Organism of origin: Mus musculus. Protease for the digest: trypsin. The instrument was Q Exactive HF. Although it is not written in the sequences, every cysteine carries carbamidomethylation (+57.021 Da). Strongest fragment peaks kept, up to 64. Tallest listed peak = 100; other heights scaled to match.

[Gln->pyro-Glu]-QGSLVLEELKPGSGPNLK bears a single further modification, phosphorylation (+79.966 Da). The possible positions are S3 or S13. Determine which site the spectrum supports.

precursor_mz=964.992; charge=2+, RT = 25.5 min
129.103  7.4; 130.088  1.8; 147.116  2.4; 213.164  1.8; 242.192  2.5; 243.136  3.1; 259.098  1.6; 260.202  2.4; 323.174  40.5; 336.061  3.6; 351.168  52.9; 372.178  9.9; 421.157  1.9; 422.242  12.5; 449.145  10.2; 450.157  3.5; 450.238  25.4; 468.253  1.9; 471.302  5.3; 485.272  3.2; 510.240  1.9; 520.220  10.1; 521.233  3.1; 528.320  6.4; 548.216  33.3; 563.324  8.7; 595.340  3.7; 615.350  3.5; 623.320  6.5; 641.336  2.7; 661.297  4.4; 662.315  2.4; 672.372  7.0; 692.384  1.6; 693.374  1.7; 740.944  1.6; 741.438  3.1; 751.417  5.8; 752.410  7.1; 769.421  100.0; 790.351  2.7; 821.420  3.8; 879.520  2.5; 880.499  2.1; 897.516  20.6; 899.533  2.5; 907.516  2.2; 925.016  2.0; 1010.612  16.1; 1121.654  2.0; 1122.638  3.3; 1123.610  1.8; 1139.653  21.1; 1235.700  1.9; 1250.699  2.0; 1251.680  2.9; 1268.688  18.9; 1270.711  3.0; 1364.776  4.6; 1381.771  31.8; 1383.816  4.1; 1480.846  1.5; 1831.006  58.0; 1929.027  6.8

What is seen for b5 at 548.216, y8 at 769.421 and y13 at 1381.771 fits S3 and does not fit S13. The modification is assigned to S3: [Gln->pyro-Glu]-QGS[Phospho]LVLEELKPGSGPNLK.

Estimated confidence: very strong
Fragment matches:
| m/z | ion |
|---|---|
| 147.116 | y1 |
| 260.202 | y2 |
| 471.302 | y4 |
| 528.320 | y5 |
| 615.350 | y6 |
| 672.372 | y7 |
| 769.421 | y8 |
| 897.516 | y9 |
| 1010.612 | y10 |
| 1139.653 | y11 |
| 1268.688 | y12 |
| 1381.771 | y13 |
| 1480.846 | y14 |
| 336.061 | b3 |
| 449.145 | b4 |
| 548.216 | b5 |
| 661.297 | b6 |
| 790.351 | b7 |
| 129.103 | y1-H2O |
| 130.088 | y1-NH3 |
| 751.417 | y8-H2O |
| 752.410 | y8-NH3 |
| 879.520 | y9-H2O |
| 880.499 | y9-NH3 |
| 1121.654 | y11-H2O |
| 1122.638 | y11-NH3 |
| 1250.699 | y12-H2O |
| 1251.680 | y12-NH3 |
| 1364.776 | y13-NH3 |
| 351.168 | b4-H3PO4 |
| 450.238 | b5-H3PO4 |
| 563.324 | b6-H3PO4 |
| 821.420 | b8-H3PO4 |
| 520.220 | a5 |
| 243.136 | LE internal |
| 372.178 | LEE internal |